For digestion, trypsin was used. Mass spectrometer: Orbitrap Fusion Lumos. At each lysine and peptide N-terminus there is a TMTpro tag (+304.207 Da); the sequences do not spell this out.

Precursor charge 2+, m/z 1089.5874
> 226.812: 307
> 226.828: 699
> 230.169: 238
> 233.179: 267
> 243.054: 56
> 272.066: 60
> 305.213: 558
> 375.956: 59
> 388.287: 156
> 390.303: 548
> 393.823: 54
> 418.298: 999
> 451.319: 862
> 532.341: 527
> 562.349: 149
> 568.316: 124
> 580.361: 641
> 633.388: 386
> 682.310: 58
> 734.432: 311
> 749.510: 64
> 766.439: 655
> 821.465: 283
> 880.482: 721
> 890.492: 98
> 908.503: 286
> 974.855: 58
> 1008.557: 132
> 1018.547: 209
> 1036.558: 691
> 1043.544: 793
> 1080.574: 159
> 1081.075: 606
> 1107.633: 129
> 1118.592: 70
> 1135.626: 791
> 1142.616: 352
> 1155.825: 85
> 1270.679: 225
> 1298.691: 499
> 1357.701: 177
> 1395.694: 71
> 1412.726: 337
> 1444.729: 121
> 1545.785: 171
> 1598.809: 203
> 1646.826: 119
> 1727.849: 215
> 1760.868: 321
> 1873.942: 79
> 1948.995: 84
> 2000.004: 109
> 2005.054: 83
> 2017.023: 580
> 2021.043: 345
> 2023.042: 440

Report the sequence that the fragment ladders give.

Taking the precursor at m/z 1089.5874 with its charge of 2+, we get a neutral mass of 2177.160 Da.

y series from the C-terminal end, starting value H2O + H+ (19.018):
y1 451.319: +432.301 = K(+304.21)
y2 580.361: +129.042 = E
y3 766.439: +186.078 = W
y4 880.482: +114.043 = N
y5 1043.544: +163.062 = Y
y6 1142.616: +99.072 = V
y7 1270.679: +128.063 = Q
y8 1357.701: +87.022 = S
y9 1444.729: +87.028 = S
y10 1545.785: +101.056 = T
y11 1646.826: +101.041 = T
y12 1760.868: +114.042 = N
From the last y ion to the whole peptide (MH+): 417.30 = L/I with the terminal +304.21

b series | from N-terminus | start H+ (1.007):
b1 418.298: +417.291 = L/I with the terminal +304.21
b2 532.341: +114.043 = N
b3 633.388: +101.047 = T
b4 734.432: +101.044 = T
b5 821.465: +87.033 = S
b6 908.503: +87.038 = S
b7 1036.558: +128.055 = Q
b8 1135.626: +99.068 = V
b9 1298.691: +163.065 = Y
b10 1412.726: +114.035 = N
b11 1598.809: +186.083 = W
b12 1727.849: +129.040 = E
From the final b ion to the full peptide (MH+, water subtracted): 432.31 = K(+304.21)

The peptide assignment is INTTSSQVYNWEK, for which the calculated mass is 2177.161 Da. The steps do not tell L from I, so the letters chosen there are not shown by the ladders.

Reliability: 99%
Ions assigned: b1 418.30 | y1 451.32 | y5 1043.54 | b8 1135.63 | y4 880.48 | b7 1036.56 | y3 766.44 | y2 580.36 | parent-NH3++ 1081.08 | cleaved tag 305.21 | a1 390.30 | b2 532.34 | b9 1298.69 | b3 633.39 | y6 1142.62 | b10 1412.73 | y12 1760.87 | b4 734.43 | b6 908.50 | b5 821.47 | y7 1270.68 | b12 1727.85 | b7-H2O 1018.55 | b11 1598.81 | y8 1357.70 | y10 1545.79 | parent-H2O++ 1080.57 | y2-H2O 562.35 | a7 1008.56 | a8 1107.63 | y9 1444.73 | y11 1646.83 | b6-H2O 890.49 | b10-NH3 1395.69 | b8-NH3 1118.59